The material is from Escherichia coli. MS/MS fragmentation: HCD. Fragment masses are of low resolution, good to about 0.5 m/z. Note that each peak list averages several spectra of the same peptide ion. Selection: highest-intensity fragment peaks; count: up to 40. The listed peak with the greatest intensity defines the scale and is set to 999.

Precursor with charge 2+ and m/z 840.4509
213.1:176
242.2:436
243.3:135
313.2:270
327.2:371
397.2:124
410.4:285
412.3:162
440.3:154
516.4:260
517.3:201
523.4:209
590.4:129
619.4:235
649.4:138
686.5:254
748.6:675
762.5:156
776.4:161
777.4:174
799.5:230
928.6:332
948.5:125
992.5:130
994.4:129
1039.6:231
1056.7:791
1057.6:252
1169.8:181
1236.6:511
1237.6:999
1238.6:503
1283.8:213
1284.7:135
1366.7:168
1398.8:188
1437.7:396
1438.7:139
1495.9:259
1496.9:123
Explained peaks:
- y4, 410.4
- y5 +L, 523.4
- y6 +Y, 686.5
- y7 +L, 799.5
- y8 +E, 928.6
- y9 +Q, 1056.7
- y10 +I, 1169.8
- y11 +N, 1283.8
- y12 +D, 1398.8
- y13 +P, 1495.9
- y13++, 748.6
- b4, 397.2
- b9, 994.4
- y9-NH3, 1039.6
- y9 iso1, 1057.6
- y11 iso1, 1284.7
- y13 iso1, 1496.9
Candidate sequences:
1. PSPDNIQELYLGSL(+6.02)K [99%]
Calculated monoisotopic mass: 1678.8873 Da
Cleavages seen: 10 of 14
Taxon: Escherichia coli